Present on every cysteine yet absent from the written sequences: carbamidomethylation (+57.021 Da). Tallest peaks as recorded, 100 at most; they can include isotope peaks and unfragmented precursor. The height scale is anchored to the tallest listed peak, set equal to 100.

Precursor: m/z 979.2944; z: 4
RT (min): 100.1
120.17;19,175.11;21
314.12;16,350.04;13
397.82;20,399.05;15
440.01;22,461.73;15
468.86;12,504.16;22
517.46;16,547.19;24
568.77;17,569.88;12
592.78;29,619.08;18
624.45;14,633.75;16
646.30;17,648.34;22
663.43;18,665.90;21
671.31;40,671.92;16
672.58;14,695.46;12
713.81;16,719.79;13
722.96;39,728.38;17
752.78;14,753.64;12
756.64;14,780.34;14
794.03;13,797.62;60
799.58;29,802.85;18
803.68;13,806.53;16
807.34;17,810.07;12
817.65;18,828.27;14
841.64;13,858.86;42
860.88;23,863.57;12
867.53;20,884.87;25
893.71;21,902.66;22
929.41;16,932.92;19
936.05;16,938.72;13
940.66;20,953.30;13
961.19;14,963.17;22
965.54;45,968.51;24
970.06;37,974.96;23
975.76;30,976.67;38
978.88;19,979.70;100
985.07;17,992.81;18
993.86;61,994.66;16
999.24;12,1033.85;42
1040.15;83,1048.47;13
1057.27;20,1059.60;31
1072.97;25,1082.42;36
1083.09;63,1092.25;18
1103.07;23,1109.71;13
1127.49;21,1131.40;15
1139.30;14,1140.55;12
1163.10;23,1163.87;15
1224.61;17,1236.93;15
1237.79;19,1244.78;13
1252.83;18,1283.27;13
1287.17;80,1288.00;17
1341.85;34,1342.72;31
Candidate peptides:
- VIPARAEGVLQ(deam)IVTREPVGPVAAFTPWNFPINQAVR (confidence 80%)
Annotation:
m/z 120.17: Imm-F
m/z 175.11: y1+
m/z 397.82: b8++
m/z 671.31: y11++
m/z 797.62: y7+
m/z 858.86: b25+++
m/z 867.53: b16++
m/z 893.71: b9+
m/z 965.54: b18++
m/z 974.96: precursor-H2O++++
m/z 993.86: b19++
m/z 1040.15: b29+++
m/z 1092.25: b21++
m/z 1163.10: b23++
m/z 1236.93: b24++
m/z 1244.78: y10+
m/z 1287.17: b25++
m/z 1341.85: y11+
m/z 1342.72: y11+ 13C

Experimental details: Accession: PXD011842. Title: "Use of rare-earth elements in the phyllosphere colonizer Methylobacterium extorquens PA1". Sample origin: Methylorubrum extorquens PA1. Sample details: strain: PA1; material: bacterial cells. Digestion of the proteins employed trypsin. Fragment spectra were generated by HCD and measured on Orbitrap Fusion. Fragment tolerance: 0.5 m/z.